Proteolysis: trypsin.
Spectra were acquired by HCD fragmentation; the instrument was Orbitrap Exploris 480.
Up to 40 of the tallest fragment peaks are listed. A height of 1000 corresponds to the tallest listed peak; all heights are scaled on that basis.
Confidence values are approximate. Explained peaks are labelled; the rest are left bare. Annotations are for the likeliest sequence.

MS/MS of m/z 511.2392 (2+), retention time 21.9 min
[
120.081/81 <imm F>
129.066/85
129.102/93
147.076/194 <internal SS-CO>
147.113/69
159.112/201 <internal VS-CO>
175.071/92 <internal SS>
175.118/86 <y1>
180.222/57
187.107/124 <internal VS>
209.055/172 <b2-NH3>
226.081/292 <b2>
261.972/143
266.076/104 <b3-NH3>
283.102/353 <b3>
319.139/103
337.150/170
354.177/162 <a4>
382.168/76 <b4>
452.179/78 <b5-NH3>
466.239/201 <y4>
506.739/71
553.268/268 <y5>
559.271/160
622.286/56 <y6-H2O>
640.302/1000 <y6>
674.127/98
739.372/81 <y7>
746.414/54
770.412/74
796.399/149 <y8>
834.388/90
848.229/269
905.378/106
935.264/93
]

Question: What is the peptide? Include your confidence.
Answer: (-17.03)-QNGVSSGSFR [0.99]

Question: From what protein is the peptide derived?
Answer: DNA replication licensing factor MCM3 (mcm-3, Q9XVR7), residues 253 to 262.

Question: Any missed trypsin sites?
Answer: It has none.

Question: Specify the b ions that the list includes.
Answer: b2, b3 and b4.

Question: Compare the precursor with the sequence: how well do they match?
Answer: That is an error of +1.3 ppm, since the calculated m/z is 511.2385.